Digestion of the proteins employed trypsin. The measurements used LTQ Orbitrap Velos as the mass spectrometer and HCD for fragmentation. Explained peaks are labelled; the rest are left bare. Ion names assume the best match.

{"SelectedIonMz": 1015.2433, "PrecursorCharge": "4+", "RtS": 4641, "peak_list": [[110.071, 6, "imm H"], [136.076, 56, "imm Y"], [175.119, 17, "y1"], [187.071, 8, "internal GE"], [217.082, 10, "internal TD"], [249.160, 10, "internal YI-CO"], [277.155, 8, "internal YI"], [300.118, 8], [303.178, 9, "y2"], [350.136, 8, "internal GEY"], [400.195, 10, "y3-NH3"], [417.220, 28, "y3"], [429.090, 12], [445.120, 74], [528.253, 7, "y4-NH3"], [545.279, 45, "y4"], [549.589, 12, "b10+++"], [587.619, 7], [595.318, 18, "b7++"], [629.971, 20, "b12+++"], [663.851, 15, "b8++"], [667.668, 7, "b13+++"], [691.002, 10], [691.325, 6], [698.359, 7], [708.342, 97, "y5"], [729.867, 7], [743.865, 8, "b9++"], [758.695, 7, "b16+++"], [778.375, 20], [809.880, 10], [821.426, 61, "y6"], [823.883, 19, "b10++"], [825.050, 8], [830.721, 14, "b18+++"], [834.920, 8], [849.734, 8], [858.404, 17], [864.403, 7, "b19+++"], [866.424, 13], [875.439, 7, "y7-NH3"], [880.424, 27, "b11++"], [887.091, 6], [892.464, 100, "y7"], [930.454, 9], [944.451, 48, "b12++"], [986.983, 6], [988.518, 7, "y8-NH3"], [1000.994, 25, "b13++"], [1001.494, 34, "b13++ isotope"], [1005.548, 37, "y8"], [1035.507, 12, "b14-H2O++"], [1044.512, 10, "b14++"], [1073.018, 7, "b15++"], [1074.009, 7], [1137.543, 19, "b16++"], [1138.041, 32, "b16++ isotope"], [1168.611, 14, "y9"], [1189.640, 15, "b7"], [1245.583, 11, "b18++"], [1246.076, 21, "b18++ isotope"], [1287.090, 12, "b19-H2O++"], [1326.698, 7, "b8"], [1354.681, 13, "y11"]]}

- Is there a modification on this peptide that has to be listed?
  Modified: yes (an iTRAQ 8-plex tag on the N-terminus, carbamidomethylation on C9 and carbamidomethylation on C10).

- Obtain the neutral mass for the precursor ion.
  Result 4056.944 Da; calc: (m/z − 1.00728) × 4.

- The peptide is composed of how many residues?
  Peptide length = 31 residues.

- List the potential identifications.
  (itraq8)-ERVEELEHC(cam)C(cam)IQLSGETDTIGEYIALYQNQR (0.99)

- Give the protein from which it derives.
  Golgin subfamily A member 2 (Golga2, Q62839, Rattus norvegicus), residues 820 to 850.

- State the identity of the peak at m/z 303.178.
  The identity of the m/z 303.178 peak is y2: the last 2 residues (QR), charge 1+.